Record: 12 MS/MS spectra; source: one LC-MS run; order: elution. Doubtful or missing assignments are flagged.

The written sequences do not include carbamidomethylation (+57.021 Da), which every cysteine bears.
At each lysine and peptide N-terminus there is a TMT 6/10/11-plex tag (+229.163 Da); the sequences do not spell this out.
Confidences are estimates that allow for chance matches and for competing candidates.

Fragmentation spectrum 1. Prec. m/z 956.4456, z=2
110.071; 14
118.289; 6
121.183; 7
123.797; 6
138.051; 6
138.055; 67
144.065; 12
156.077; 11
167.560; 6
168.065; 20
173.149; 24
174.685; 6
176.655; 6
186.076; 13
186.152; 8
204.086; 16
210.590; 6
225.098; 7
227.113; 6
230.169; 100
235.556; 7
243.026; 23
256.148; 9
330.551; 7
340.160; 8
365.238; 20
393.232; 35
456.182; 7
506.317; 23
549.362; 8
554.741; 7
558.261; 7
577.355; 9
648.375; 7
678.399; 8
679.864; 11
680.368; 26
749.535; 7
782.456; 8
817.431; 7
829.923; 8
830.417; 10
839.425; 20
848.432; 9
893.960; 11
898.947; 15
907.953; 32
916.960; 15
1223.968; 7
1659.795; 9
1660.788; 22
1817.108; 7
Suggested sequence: YLATSQPRPDSSGS(+79.97)H (about even) or YLATSQPRPDS(+79.97)SGSH (less likely) or YLATSQPRPDSS(+79.97)GSH (less likely)
Species: Homo sapiens
Peak assignments, taking the likeliest candidate: 110.071 immonium H | 156.077 y1 | 225.098 y2-H3PO4 | 230.169 tag ion | 365.238 a1 | 393.232 b1 | 456.182 y5-H3PO4 | 506.317 b2 | 549.362 a3 | 577.355 b3 | 678.399 b4 | 679.864 b10^2+ | 829.923 b14-H3PO4^2+

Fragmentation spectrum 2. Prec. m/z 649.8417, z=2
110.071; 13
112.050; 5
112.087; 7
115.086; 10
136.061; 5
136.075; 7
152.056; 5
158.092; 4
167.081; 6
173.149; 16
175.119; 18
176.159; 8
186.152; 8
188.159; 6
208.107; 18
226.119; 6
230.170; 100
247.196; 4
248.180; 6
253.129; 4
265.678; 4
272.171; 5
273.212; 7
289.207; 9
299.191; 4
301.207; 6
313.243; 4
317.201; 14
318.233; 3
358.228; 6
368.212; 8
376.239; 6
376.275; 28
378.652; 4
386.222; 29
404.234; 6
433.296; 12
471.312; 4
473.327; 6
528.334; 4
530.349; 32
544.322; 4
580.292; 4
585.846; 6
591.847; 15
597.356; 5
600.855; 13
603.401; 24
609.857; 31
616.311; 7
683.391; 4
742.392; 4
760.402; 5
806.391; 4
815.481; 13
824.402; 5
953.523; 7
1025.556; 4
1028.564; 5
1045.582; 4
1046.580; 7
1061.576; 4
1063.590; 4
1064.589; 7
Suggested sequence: SS(+79.97)PDGGLK (highly likely)
Modified residues: phosphorylation on S2 | Formula: C47[13C]8H94N11[15N]2O20P | Species: Homo sapiens | Order not fixed by the main ion series: P3-D4, G5-L7
Peak assignments: 230.170 tag ion | 289.207 a1 | 317.201 b1 | 376.275 y1 | 386.222 b2-H3PO4 | 600.855 prec-H3PO4^2+ | 603.401 y4 | 815.481 y6

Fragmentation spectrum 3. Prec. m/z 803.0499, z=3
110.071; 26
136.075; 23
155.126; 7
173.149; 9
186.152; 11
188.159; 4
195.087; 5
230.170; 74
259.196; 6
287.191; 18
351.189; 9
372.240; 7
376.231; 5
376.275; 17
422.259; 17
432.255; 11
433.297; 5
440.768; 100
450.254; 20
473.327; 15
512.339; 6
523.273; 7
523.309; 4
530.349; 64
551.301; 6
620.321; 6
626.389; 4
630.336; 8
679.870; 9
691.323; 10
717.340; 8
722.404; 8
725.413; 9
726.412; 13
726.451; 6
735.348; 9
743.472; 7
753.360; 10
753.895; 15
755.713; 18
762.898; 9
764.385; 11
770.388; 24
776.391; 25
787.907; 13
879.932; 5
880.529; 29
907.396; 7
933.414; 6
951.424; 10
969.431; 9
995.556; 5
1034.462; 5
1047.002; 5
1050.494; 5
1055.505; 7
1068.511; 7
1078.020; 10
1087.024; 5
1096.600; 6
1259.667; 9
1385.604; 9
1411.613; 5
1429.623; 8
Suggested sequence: GYTS(+79.97)DSEVYTDHGRPGK (more likely than not) or GYTSDS(+79.97)EVYTDHGRPGK (less likely)
Species: Homo sapiens
Peak assignments, taking the likeliest candidate: 110.071 immonium H | 136.075 immonium Y | 195.087 internal-HG | 230.170 tag ion | 259.196 a1 | 287.191 b1 | 351.189 internal-HGR | 372.240 y5^2+ | 376.275 y1 | 422.259 a2 | 432.255 y6-NH3^2+ | 433.297 y2 | 440.768 y6^2+ | 450.254 b2 | 512.339 y3-H2O | 523.309 a3 | 530.349 y3 | 551.301 b3 | 620.321 b4-H3PO4 | 630.336 y9^2+ | 679.870 y10^2+ | 726.451 y5-NH3 | 735.348 b5-H3PO4 | 743.472 y5 | 770.388 prec-H3PO4^3+ | 787.907 y12^2+ | 879.932 y14-H3PO4^2+ | 880.529 y6 | 951.424 b7-H3PO4 | 995.556 y7 | 1050.494 b8-H3PO4 | 1096.600 y8 | 1259.667 y9 | 1429.623 b11-H3PO4

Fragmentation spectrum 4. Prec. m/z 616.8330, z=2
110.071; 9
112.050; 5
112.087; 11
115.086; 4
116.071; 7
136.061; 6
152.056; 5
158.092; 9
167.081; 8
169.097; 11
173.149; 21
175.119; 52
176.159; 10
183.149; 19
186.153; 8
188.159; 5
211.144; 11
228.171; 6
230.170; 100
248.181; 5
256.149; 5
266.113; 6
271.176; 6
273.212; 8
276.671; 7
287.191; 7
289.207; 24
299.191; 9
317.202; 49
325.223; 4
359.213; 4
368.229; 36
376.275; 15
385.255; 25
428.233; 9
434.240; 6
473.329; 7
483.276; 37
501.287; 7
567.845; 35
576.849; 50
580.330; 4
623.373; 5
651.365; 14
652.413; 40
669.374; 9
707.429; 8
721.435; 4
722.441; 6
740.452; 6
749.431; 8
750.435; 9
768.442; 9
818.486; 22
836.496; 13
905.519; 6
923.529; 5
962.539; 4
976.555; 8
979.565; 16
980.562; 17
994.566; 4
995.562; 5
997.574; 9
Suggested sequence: SPS(+79.97)PAVPLR (almost certain)
Modified residues: phosphorylation on S3 | Formula: C49[13C]4H91N13[15N]O17P | Species: Homo sapiens | Order not fixed by the main ion series: P2-S3, P4-V6, P7-L8
Peak assignments: 112.087 immonium R-NH3 | 158.092 y1-NH3 | 169.097 internal-PA | 175.119 y1 | 183.149 internal-PL-CO | 211.144 internal-PL | 230.170 tag ion | 271.176 y2-NH3 | 289.207 a1 | 317.202 b1 | 368.229 y3-NH3 | 385.255 y3 | 483.276 b3-H3PO4 | 567.845 prec-H3PO4^2+ | 580.330 b4-H3PO4 | 651.365 b5-H3PO4 | 652.413 y6 | 721.435 y7-H3PO4 | 750.435 b6-H3PO4 | 818.486 y8-H3PO4

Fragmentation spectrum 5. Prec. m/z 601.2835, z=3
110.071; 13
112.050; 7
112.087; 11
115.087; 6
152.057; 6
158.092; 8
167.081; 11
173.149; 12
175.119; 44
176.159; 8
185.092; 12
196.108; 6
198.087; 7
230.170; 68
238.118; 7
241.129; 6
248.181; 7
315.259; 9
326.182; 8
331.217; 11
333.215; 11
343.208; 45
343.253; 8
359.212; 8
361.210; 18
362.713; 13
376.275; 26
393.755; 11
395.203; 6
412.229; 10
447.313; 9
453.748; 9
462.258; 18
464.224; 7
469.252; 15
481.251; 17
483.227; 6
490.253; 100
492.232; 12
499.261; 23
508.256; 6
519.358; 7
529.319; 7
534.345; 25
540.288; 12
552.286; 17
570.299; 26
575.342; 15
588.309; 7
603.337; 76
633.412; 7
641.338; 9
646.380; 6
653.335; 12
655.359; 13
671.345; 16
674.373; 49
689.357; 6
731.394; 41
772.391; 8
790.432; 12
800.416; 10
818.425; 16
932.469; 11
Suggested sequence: MELAGSNTTASS(+79.97)PAR (highly likely)
Modified residues: phosphorylation on S12 | Formula: C67[13C]4H122N20[15N]O29PS | Species: Homo sapiens | Order not fixed by the main ion series: T8-S12, P13-A14
Peak assignments: 112.087 immonium R-NH3 | 158.092 y1-NH3 | 175.119 y1 | 230.170 tag ion | 326.182 y3-NH3 | 333.215 a1 | 343.208 y3 | 361.210 b1 | 412.229 y4-H3PO4 | 462.258 a2 | 490.253 b2 | 499.261 y5-H3PO4 | 570.299 y6-H3PO4 | 575.342 a3 | 603.337 b3 | 646.380 a4 | 671.345 y7-H3PO4 | 674.373 b4 | 731.394 b5 | 772.391 y8-H3PO4 | 790.432 a6 | 800.416 b6-H2O | 818.425 b6 | 932.469 b7

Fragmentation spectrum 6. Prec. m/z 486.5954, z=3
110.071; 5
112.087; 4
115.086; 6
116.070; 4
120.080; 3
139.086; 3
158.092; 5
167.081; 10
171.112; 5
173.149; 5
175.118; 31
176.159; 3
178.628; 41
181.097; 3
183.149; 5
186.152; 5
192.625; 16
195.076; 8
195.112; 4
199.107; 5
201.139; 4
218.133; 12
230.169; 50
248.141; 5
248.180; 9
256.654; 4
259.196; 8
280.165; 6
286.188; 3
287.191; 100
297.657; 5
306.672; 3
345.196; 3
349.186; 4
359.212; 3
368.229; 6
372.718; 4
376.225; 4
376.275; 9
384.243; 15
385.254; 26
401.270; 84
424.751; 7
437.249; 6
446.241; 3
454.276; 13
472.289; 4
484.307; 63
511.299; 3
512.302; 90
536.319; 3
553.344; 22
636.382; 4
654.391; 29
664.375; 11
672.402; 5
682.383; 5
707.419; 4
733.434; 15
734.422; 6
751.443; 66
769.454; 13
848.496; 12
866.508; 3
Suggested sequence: GPQPPTVS(+79.97)PIR (almost certain)
Modified residues: phosphorylation on S8 | Formula: C59[13C]4H106N16[15N]O20P | Species: Homo sapiens | Order not fixed by the main ion series: P4-S8, P9-I10
Peak assignments: 112.087 immonium R-NH3 | 158.092 y1-NH3 | 171.112 internal-PT-CO | 175.118 y1 | 181.097 internal-PT-H2O | 195.112 internal-PP | 199.107 internal-PT | 230.169 tag ion | 259.196 a1 | 287.191 b1 | 368.229 y3-NH3 | 376.225 y7-H3PO4^2+ | 384.243 b2 | 385.254 y3 | 424.751 y8-H3PO4^2+ | 454.276 y4-H3PO4 | 484.307 a3 | 512.302 b3 | 553.344 y5-H3PO4 | 654.391 y6-H3PO4 | 751.443 y7-H3PO4 | 848.496 y8-H3PO4

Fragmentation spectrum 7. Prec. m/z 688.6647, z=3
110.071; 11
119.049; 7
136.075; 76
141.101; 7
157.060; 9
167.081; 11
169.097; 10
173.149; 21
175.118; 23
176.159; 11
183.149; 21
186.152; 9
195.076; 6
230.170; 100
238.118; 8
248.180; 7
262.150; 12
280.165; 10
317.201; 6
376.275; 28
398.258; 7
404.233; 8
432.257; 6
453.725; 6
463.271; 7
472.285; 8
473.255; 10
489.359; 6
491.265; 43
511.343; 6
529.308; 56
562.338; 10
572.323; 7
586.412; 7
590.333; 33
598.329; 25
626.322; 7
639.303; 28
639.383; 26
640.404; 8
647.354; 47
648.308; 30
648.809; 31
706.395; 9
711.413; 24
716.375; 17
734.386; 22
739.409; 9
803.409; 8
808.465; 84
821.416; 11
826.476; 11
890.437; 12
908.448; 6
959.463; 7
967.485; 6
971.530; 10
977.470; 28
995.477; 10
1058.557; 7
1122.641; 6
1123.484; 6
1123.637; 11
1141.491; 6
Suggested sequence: SSSVGSSSSYPIS(+79.97)PAVSR (almost certain)
Modified residues: phosphorylation on S13 | Formula: C81[13C]4H140N22[15N]O34P | Species: Homo sapiens | Order not fixed by the main ion series: P11-S13, A15-V16
Peak assignments: 136.075 immonium Y | 141.101 internal-PA-CO | 169.097 internal-PA | 175.118 y1 | 230.170 tag ion | 262.150 y2 | 317.201 b1 | 404.233 b2 | 432.257 y4 | 453.725 y8^2+ | 463.271 a3 | 473.255 b3-H2O | 491.265 b3 | 529.308 y5 | 562.338 a4 | 572.323 b4-H2O | 590.333 b4 | 598.329 y6-H3PO4 | 647.354 b5 | 706.395 a6 | 711.413 y7-H3PO4 | 716.375 b6-H2O | 734.386 b6 | 803.409 b7-H2O | 808.465 y8-H3PO4 | 821.416 b7 | 890.437 b8-H2O | 908.448 b8 | 967.485 a9 | 971.530 y9-H3PO4 | 977.470 b9-H2O | 995.477 b9 | 1058.557 y10-H3PO4

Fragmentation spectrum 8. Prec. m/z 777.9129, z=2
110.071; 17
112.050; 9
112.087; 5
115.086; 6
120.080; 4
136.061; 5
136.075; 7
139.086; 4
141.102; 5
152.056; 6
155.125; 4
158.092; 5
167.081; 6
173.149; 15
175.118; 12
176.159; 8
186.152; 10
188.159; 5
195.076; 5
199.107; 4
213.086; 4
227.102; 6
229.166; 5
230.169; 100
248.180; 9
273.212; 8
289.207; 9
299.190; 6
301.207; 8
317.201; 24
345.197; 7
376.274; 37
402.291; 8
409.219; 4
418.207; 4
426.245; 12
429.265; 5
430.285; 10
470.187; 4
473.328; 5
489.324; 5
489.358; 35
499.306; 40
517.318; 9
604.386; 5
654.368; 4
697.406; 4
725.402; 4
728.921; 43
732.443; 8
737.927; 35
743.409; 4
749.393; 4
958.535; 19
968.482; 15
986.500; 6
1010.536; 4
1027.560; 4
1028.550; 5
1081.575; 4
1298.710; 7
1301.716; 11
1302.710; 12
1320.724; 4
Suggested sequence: SLS(+79.97)PEQDIK (almost certain)
Modified residues: phosphorylation on S3 | Formula: C59[13C]8H114N13[15N]2O24P | Species: Homo sapiens | Order not fixed by the main ion series: P4-E5
Peak assignments: 230.169 tag ion | 289.207 a1 | 317.201 b1 | 376.274 y1 | 402.291 a2 | 430.285 b2 | 470.187 internal-PEQD | 489.358 y2 | 499.306 b3-H3PO4 | 604.386 y3 | 725.402 b5-H3PO4 | 728.921 prec-H3PO4^2+ | 732.443 y4 | 958.535 y6 | 968.482 b7-H3PO4 | 1027.560 y7-H3PO4 | 1081.575 b8-H3PO4

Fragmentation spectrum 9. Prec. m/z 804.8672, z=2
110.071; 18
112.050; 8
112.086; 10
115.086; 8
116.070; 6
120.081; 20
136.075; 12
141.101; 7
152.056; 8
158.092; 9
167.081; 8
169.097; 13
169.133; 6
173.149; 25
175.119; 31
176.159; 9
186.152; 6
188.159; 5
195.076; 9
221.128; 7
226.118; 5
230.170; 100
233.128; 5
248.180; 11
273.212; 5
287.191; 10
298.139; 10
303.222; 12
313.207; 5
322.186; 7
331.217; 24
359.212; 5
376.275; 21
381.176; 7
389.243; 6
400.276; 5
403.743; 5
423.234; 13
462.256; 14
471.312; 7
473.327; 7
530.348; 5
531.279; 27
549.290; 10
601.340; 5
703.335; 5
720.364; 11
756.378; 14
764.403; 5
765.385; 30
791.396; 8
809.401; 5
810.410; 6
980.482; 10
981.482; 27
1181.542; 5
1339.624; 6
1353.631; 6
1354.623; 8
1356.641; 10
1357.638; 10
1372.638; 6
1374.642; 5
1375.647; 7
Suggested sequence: TMS(+79.97)PYPAETFR (almost certain)
Modified residues: phosphorylation on S3 | Formula: C66[13C]4H107N15[15N]O23PS | Species: Homo sapiens | Order not fixed by the main ion series: P4-Y5, P6-E8
Peak assignments: 112.086 immonium R-NH3 | 120.081 immonium F | 136.075 immonium Y | 158.092 y1-NH3 | 175.119 y1 | 230.170 tag ion | 298.139 internal-PAE | 303.222 a1 | 322.186 y2 | 331.217 b1 | 423.234 y3 | 462.256 b2 | 531.279 b3-H3PO4 | 703.335 y6-NH3 | 720.364 y6 | 791.396 b5-H3PO4 | 980.482 y8

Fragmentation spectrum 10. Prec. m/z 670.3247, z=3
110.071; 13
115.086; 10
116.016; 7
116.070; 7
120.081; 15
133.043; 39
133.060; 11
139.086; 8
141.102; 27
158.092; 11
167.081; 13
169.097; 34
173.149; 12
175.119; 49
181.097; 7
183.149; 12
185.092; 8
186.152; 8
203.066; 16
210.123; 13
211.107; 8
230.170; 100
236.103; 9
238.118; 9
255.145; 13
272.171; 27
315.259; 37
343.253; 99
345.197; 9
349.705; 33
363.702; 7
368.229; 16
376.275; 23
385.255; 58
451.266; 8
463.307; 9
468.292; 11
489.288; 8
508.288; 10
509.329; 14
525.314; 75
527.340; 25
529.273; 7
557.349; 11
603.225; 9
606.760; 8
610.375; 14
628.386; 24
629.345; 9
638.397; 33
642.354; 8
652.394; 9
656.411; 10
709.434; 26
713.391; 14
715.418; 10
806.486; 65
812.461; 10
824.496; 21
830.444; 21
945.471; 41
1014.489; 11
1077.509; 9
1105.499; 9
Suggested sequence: LPSTSDDCPAIGT(+79.97)PLR (almost certain)
Modified residues: phosphorylation on T13 | Formula: C79[13C]4H139N21[15N]O31PS | Species: Homo sapiens | Order not fixed by the main ion series: P2-S3, P9-T13, P14-L15
Peak assignments: 133.043 immonium C(cam) | 141.102 internal-PA-CO | 158.092 y1-NH3 | 167.081 internal-PS-H2O | 169.097 internal-PA | 175.119 y1 | 185.092 internal-PS | 203.066 internal-SD | 230.170 tag ion | 315.259 a1 | 343.253 b1 | 368.229 y3-NH3 | 385.255 y3 | 468.292 y4-H3PO4 | 509.329 b3-H2O | 525.314 y5-H3PO4 | 527.340 b3 | 603.225 internal-PSTSDD | 610.375 b4-H2O | 628.386 b4 | 638.397 y6-H3PO4 | 709.434 y7-H3PO4 | 715.418 b5 | 806.486 y8-H3PO4 | 830.444 b6 | 945.471 b7 | 1077.509 a8 | 1105.499 b8

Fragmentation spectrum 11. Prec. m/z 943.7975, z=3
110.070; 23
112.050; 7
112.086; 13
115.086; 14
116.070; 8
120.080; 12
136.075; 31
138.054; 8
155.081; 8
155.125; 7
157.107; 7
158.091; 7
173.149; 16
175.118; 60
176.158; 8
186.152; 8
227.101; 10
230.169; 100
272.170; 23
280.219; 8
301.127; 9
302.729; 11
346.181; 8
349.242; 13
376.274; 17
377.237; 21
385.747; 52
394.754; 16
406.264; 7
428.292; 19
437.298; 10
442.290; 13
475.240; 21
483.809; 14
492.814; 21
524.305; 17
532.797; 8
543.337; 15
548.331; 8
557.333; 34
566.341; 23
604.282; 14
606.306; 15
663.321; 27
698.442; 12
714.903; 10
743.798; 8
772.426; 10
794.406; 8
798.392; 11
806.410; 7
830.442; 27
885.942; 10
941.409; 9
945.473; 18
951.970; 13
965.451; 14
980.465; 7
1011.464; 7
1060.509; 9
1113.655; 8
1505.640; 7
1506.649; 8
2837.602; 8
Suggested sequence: KNS(+79.97)ITEISDNEDDLLEYHR (highly likely) or KNSIT(+79.97)EISDNEDDLLEYHR (less likely)
Modified residues: phosphorylation on S3 | Formula: C112[13C]8H192N29[15N]2O45P | Species: Homo sapiens | Order not fixed by the main ion series: K1-I7, S8-E11, Y17-H18
Peak assignments, taking the likeliest candidate: 110.070 immonium H | 112.086 immonium R-NH3 | 136.075 immonium Y | 157.107 y1-H2O | 158.091 y1-NH3 | 175.118 y1 | 230.169 tag ion | 385.747 b3-H3PO4^2+ | 442.290 b4-H3PO4^2+ | 475.240 y3 | 492.814 b5-H3PO4^2+ | 532.797 b5-H2O^2+ | 557.333 b6-H3PO4^2+ | 604.282 y4 | 714.903 b9-H3PO4^2+ | 830.442 y6 | 945.473 y7 | 1060.509 y8 | 1113.655 b6-H3PO4 | 1505.640 y12 | 1506.649 y12 13C

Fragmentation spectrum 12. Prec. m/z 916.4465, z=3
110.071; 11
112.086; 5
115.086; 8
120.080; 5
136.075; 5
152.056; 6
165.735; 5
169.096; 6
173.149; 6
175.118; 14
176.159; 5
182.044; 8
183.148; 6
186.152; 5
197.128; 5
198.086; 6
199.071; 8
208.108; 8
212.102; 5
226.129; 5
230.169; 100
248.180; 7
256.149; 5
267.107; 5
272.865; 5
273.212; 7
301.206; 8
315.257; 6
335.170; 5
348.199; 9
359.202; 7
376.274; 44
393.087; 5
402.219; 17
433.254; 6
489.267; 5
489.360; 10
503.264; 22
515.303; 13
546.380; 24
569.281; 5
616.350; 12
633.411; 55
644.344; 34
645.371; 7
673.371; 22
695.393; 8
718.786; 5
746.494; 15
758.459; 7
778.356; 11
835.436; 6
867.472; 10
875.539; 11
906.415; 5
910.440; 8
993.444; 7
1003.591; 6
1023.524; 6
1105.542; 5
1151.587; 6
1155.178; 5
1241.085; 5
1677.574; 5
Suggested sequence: GDLETS(+79.97)NLQDM(+15.99)QSQEISGLK (about even) or GDLET(+79.97)SNLQDM(+15.99)QSQEISGLK (about even)
Species: Homo sapiens
Peak assignments, taking the likeliest candidate: 230.169 tag ion | 376.274 y1 | 402.219 b2 | 489.360 y2 | 515.303 b3 | 546.380 y3 | 616.350 a4 | 633.411 y4 | 644.344 b4 | 746.494 y5 | 875.539 y6 | 910.440 prec-H2O^3+ | 993.444 y15-NH3^2+ | 1003.591 y7

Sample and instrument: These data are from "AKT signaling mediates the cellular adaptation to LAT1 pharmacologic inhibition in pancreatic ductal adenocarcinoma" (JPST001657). Sample origin: Homo sapiens. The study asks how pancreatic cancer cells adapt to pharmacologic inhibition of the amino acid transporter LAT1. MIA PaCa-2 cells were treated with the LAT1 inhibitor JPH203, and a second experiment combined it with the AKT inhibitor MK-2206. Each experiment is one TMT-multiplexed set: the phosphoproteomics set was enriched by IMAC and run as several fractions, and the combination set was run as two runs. The proteins had been digested by trypsin. Which instrument? Q Exactive.